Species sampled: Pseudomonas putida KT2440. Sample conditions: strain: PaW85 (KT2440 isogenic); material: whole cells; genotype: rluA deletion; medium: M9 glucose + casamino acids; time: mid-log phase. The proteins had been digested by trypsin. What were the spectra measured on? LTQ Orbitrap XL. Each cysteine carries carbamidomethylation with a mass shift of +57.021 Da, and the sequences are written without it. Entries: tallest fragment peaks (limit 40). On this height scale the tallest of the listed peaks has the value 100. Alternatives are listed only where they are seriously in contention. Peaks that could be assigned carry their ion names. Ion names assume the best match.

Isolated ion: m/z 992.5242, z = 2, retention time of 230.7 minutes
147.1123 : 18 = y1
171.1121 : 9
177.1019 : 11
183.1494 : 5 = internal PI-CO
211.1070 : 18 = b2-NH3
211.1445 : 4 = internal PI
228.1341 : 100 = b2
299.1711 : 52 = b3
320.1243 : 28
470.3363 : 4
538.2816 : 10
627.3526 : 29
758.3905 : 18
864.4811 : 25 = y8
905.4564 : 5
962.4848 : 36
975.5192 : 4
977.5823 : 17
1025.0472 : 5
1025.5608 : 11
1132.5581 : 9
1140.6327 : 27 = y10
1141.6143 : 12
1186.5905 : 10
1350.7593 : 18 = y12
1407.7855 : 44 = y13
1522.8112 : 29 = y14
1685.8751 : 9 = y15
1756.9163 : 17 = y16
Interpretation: VQAYDGPIYIADAALYLK
Confidence: 0.99
Competing matches: none in contention
Formula: C94H142N20O27
Cleavages seen: 8 of 17
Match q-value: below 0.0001
Protein match: Polyamine ABC transporter, periplasmic polyamine-binding protein (ydcS, Q88MT2)
Location: 182-199
Taxon: Pseudomonas putida
Neutral mass: 1983.034 Da
Stretches of unproven order: V1-Q2, P7-I8, Y9-I10, A11-L17